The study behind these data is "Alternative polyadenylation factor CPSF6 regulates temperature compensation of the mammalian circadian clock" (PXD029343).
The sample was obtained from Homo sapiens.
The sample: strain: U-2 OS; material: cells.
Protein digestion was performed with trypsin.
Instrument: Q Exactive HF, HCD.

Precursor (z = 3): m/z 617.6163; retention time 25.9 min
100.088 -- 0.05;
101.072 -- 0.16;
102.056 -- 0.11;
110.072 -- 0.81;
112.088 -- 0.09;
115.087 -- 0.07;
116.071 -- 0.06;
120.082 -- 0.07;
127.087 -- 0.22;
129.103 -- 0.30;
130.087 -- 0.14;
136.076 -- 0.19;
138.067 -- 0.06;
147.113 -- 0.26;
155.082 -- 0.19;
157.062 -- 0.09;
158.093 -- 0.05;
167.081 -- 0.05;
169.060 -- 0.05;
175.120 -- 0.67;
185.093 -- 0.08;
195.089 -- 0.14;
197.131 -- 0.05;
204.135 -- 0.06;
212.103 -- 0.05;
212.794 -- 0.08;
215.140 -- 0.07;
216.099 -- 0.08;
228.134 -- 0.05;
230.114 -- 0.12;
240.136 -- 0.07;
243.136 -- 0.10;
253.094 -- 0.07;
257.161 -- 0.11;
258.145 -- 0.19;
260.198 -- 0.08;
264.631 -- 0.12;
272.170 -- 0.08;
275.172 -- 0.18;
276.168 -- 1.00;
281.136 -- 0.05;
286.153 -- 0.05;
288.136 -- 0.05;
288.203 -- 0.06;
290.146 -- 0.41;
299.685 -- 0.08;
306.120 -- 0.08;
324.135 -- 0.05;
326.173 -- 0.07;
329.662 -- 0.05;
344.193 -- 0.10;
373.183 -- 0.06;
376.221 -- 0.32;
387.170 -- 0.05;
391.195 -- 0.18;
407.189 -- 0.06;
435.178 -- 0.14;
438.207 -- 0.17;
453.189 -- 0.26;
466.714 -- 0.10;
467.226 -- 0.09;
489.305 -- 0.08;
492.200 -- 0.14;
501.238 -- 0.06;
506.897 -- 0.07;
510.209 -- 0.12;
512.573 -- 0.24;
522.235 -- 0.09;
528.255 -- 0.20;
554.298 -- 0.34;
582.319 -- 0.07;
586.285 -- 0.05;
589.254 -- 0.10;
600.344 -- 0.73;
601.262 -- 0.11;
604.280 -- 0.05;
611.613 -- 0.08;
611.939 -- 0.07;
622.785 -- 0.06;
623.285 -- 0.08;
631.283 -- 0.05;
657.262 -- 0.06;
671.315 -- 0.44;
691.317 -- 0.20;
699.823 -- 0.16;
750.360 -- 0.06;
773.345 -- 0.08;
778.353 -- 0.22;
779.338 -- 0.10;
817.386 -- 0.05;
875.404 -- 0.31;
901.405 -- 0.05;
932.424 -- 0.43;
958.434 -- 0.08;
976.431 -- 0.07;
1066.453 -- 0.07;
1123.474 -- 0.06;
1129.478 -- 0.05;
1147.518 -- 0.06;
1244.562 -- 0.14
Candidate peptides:
1. EWHGPPSQGPSYHDTR | 99%
PTMs: none
Formula: C81H111N25O26
Bonds covered: 13 of 15
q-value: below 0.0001
Source protein: SAFB-like transcription modulator (SLTM, Q9NWH9)
Location: 967-982
Observed mass: 1849.827 Da
Residues whose order the peaks leave open: E1-W2, S7-Q8
Ions assigned:
175.120 → y1
276.168 → y2
391.195 → y3
528.255 → y4
264.631 → y4^2+
691.317 → y5
778.353 → y6
875.404 → y7
438.207 → y7^2+
932.424 → y8
466.714 → y8^2+
1147.518 → y10
1244.562 → y11
622.785 → y11^2+
671.315 → y12^2+
699.823 → y13^2+
512.573 → y14^3+
453.189 → b3
510.209 → b4
976.431 → b9
158.093 → y1-NH3
373.183 → y3-H2O
522.235 → y9-NH3^2+
435.178 → b3-H2O
492.200 → b4-H2O
589.254 → b5-H2O
773.345 → b7-H2O
387.170 → b7-H2O^2+
901.405 → b8-H2O
779.338 → b14-H2O^2+
102.056 → a1
288.136 → a2
611.613 → precursor-H2O^3+
611.939 → precursor-NH3^3+
127.087 → int(GP-CO)
155.082 → int(GP)
167.081 → int(PS-H2O)
185.093 → int(PS)
195.089 → int(HG)
216.099 → int(SQ)
253.094 → int(HD)
467.226 → int(PPSQG)
101.072 → Imm-Q
110.072 → Imm-H
112.088 → Imm-R-NH3
136.076 → Imm-Y
623.285 → y11^2+ iso1